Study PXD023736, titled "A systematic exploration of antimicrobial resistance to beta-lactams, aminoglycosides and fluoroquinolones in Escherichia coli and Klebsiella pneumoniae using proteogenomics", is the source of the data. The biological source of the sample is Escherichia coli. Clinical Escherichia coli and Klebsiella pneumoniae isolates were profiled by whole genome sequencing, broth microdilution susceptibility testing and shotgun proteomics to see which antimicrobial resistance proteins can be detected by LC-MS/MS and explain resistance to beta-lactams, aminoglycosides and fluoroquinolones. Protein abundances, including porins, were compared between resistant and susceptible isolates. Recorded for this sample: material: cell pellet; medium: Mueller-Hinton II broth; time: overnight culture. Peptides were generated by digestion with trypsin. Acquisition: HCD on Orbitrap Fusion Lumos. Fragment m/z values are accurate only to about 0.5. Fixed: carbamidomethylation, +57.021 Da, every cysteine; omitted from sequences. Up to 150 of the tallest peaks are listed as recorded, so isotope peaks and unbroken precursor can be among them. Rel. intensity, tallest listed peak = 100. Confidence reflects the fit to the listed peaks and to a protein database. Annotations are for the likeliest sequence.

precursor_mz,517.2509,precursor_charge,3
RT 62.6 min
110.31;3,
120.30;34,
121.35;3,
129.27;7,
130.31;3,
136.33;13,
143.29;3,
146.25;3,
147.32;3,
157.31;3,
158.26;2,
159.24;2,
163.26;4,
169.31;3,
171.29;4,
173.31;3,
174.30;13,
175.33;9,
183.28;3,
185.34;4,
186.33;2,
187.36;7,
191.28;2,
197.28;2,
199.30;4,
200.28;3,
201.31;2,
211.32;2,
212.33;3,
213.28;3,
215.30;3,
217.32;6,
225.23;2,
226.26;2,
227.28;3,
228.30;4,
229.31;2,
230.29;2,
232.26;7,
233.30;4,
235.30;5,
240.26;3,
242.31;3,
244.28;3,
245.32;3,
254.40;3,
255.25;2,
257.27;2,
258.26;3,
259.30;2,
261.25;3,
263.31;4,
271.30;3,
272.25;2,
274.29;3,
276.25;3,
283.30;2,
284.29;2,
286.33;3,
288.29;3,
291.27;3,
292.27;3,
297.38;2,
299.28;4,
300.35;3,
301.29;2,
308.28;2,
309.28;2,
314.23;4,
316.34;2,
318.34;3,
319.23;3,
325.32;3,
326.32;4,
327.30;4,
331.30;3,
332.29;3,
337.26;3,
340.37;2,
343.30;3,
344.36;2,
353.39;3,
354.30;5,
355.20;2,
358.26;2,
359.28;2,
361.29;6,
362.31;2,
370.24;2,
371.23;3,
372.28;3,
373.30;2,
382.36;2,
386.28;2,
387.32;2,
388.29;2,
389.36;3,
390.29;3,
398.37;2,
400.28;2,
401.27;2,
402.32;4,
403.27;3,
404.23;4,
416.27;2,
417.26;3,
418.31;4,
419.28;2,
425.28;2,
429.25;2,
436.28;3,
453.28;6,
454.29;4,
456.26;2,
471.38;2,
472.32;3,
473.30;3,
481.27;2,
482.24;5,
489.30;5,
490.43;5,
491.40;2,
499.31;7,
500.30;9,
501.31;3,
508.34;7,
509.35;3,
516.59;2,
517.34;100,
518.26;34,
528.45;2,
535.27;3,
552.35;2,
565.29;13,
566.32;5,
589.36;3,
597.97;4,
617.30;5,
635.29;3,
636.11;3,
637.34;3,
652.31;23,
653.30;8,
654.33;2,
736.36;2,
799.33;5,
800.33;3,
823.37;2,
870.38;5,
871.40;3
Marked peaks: [(232.26, "y2"), (361.29, "y3"), (508.34, "y4"), (565.29, "y5"), (652.31, "y6"), (799.33, "y7"), (870.38, "y8"), (354.30, "b2"), (453.28, "b3"), (552.35, "b4"), (120.30, "immonium F"), (136.33, "immonium Y"), (509.35, "y4 M+1"), (566.32, "y5 M+1"), (653.30, "y6 M+1"), (800.33, "y7 M+1"), (871.40, "y8 M+1")]
Putative IDs: {"W(kyn)YVVQAFSGFEGR": 0.90}
PTMs: oxidation to kynurenine on W1 | Chemical formula: C73H100N18O20 | Mass error: -3.4 ppm | Backbone bonds with an ion: 10 of 12 | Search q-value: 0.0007 | Organism: Escherichia coli